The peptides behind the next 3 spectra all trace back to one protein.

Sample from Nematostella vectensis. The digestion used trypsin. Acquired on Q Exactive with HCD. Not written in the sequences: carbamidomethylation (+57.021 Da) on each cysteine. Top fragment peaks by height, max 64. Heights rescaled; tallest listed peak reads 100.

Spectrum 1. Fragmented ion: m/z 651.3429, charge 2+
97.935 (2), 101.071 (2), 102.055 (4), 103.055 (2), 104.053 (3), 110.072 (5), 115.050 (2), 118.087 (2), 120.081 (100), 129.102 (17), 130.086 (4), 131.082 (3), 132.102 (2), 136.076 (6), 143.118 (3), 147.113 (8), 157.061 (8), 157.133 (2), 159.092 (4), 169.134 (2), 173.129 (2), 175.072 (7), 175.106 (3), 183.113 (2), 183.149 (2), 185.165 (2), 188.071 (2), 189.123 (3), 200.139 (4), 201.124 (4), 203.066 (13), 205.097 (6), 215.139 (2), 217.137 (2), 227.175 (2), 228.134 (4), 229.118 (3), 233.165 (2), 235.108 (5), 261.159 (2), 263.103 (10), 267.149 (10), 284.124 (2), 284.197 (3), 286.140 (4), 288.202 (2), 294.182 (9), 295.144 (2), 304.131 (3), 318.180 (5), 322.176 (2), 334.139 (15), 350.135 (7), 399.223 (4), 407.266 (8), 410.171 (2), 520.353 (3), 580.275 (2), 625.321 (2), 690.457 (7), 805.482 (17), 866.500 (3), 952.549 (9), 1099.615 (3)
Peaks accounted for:
120.08 → Imm-F
129.10 → y1-18
130.09 → y1-17
147.11 → y1
175.07 → a2
203.07 → b2
227.18 → II internal
233.17 → LF-28 internal
235.11 → DF-28 internal
261.16 → LF internal
263.10 → DF internal
267.15 → FF-28 internal
284.20 → GII internal
286.14 → DGI internal
294.18 → y2
295.14 → FF internal
350.14 → b3
399.22 → DGII internal
407.27 → y3
410.17 → DFF internal
520.35 → y4
690.46 → y6
805.48 → y7
952.55 → y8
1099.62 → y9
Match: SDFFDGIILFK
P(correct): 99%
Other contenders: none

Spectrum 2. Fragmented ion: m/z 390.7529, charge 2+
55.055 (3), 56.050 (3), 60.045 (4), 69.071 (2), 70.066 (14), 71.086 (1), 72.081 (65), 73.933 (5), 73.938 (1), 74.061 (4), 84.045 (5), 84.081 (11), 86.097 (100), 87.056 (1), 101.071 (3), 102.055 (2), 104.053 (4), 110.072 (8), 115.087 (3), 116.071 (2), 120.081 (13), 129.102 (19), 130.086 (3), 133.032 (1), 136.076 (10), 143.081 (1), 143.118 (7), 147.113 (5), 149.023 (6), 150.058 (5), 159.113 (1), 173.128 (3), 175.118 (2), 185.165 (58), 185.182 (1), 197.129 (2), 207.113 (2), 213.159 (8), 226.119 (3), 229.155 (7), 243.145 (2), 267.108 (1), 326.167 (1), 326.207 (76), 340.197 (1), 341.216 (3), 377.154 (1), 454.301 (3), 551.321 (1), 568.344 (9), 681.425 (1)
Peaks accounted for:
70.07 → Imm-P
72.08 → Imm-V
84.08 → Imm-K-17
86.10 → Imm-L/I
87.06 → Imm-N
185.17 → a2
213.16 → b2
229.16 → y2
243.15 → NK internal
326.21 → y3
340.20 → NKP internal
341.22 → y6^2+
454.30 → y4
551.32 → y5-17
568.34 → y5
681.43 → y6
Match: VINKPPL
P(correct): 95%
Other contenders: none

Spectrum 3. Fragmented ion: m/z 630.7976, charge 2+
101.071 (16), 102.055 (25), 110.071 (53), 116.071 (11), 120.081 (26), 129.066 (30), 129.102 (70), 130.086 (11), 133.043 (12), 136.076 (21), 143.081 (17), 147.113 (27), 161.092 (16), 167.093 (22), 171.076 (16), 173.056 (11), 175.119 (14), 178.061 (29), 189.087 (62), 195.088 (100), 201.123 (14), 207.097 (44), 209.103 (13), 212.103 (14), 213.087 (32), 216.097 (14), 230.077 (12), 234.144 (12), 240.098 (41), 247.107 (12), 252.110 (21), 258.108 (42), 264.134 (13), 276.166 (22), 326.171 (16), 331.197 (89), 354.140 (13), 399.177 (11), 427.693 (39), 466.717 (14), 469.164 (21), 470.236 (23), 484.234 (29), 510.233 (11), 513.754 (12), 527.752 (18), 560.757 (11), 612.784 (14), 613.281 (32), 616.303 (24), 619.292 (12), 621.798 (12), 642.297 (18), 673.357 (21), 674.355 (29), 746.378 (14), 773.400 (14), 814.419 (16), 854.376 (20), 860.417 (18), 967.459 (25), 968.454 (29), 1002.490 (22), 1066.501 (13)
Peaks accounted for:
110.07 → Imm-H
120.08 → Imm-F
167.09 → a2
189.09 → y2-18
195.09 → b2
207.10 → y2
252.11 → b3
326.17 → PDI internal
399.18 → b4
427.69 → b8^2+
484.23 → b9^2+
527.75 → b10^2+
619.29 → y6
621.80 → precursor-18^2+
642.30 → b6
854.38 → b8
967.46 → b9
968.45 → b9 iso1
1066.50 → y10
Match: GHGFKDPDISTS
P(correct): 99%
Other contenders: none

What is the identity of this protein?
Uncharacterized protein (NEMVEDRAFT_v1g167354, A7S7E1).

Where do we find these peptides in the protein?
VINKPPL (182-188), SDFFDGIILFK (431-441), GHGFKDPDISTS (559-570).

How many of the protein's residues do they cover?
Coverage: 30 of 656 residues, 5%.